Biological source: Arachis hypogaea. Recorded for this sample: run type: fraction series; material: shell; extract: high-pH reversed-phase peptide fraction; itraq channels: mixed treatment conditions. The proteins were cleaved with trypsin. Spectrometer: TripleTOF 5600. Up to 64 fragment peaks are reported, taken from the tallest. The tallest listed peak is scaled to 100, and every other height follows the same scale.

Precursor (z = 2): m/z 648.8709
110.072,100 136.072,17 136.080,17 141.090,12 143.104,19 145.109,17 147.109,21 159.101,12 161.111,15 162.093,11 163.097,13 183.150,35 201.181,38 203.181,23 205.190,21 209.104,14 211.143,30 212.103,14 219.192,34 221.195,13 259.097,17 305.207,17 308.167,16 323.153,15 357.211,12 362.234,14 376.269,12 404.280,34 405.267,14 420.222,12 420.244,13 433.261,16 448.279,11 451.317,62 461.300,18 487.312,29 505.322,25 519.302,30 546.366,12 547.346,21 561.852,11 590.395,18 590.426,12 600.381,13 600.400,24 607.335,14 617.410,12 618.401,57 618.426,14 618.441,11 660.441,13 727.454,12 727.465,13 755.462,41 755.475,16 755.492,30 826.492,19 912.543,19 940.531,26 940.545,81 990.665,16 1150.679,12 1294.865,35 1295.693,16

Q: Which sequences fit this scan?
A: [iTRAQ8plex]-VTIHANPLAG
Confidence in the match: high, 99%
Lower-ranked matches: none

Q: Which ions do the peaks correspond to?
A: 110.072 is immonium H | 357.211 is y4 | 404.280 is b1 | 487.312 is b2-H2O | 505.322 is b2 | 519.302 is b7 2+ | 590.426 is a3 | 600.400 is b3-H2O | 618.401 is b3 | 755.475 is b4 | 826.492 is b5 | 940.545 is b6 | 1150.679 is b8

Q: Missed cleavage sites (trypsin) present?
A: It has none.

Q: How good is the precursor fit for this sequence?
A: The m/z calculates to 648.8825, so the error is -17.9 ppm.

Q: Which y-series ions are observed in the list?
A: y4.

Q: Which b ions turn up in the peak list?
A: b1, b2, b3, b4, b5, b6, b7 and b8.